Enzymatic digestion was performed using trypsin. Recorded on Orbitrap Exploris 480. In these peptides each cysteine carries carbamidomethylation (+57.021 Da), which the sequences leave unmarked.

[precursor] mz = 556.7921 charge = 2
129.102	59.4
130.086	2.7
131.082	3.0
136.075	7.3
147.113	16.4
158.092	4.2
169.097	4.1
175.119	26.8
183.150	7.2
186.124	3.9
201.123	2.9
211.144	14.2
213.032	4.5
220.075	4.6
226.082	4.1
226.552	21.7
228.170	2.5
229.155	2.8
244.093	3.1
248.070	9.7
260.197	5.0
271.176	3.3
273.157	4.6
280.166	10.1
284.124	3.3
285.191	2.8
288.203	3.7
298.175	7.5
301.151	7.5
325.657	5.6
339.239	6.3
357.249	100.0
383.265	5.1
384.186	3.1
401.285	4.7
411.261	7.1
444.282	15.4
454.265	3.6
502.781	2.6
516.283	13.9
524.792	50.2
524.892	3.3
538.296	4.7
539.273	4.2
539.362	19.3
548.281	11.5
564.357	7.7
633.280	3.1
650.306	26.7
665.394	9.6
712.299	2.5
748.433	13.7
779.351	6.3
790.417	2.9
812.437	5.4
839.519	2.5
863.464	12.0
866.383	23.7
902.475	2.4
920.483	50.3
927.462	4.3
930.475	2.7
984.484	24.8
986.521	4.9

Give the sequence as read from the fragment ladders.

Precursor m/z = 556.7921, charge = 2+, neutral mass = 1111.570 Da.

The y-ion series, read from the C-terminus, with a start of 19.018 (water plus a proton):
y1 175.119: +156.101 = R
y2 288.203: +113.084 = L/I
y3 401.285: +113.082 = L/I
y4 564.357: +163.072 = Y
y5 665.394: +101.037 = T
y6 812.437: +147.043 = M(+15.99)
y7 927.462: +115.025 = D
y8 984.484: +57.022 = G
The gap from the last y ion to the whole peptide (MH+) is 128.09, which corresponds to K

b ladder as read from the N-terminus, with a proton (1.007) as the base:
b2 186.124: +185.117 = a mass that would fit G + K
b3 301.151: +115.027 = D
b 712.299: +411.148 = residues not identified by this step
Delta mass, final b ion to full peptide (MH+ minus water): 382.27 = residues not identified by this step

KGDM[Oxidation]TYILR matches; calculated mass 1111.570 Da. The ladders do not distinguish L from I.

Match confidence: confident, 99%
Fragment ions: 136.075 (Y immonium) | 158.092 (y1-NH3) | 169.097 (b2-NH3) | 175.119 (y1) | 186.124 (b2) | 271.176 (y2-NH3) | 273.157 (a3) | 284.124 (b3-NH3) | 288.203 (y2) | 301.151 (b3) | 384.186 (b4-CH4SO) | 401.285 (y3) | 524.792 (precursor-CH4SO^2) | 548.281 (precursor-NH3^2) | 564.357 (y4) | 665.394 (y5) | 712.299 (b6) | 748.433 (y6-CH4SO) | 812.437 (y6) | 863.464 (y7-CH4SO) | 920.483 (y8-CH4SO) | 927.462 (y7) | 984.484 (y8)